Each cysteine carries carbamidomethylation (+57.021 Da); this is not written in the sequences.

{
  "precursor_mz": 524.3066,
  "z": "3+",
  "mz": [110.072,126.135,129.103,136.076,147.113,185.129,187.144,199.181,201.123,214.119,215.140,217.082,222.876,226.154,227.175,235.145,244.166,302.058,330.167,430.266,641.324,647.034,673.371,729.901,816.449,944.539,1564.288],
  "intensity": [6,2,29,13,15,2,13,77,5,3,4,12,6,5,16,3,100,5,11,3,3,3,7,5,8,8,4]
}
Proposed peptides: {"ILSELAKDASISVPK": 0.90}
Mods: none; Molecular formula: C70H123N17O23; Calculated monoisotopic mass: 1569.8978 Da; Matched intensity: 79%; Bond coverage: 6 of 14; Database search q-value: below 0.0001; Protein: Putative transcriptional regulator, AsnC family (NVIE_024360, A0A060HT92); Location: 11-25; Measured neutral mass: 1569.898 Da
Annotation: {"y1-H2O": 129.103, "y1": 147.113, "internal LA": 185.129, "a2": 199.181, "internal LS": 201.123, "internal SE": 217.082, "y2-H2O": 226.154, "b2": 227.175, "y2": 244.166, "internal LSE": 330.167, "y4": 430.266, "y8": 816.449, "y9": 944.539}

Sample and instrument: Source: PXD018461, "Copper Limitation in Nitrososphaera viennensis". Species: Nitrososphaera viennensis EN76. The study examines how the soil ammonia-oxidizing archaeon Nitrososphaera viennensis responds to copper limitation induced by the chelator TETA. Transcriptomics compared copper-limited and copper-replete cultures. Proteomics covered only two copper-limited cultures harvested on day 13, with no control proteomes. Sample details: strain: EN76; material: cells; treatment: copper limitation (TETA chelator); time: 13 days; extract: TRIzol protein extract. The protease used was trypsin. The data come from Q Exactive Plus. Processing: isotope clusters collapsed and converted to charge 1; other peaks left as measured.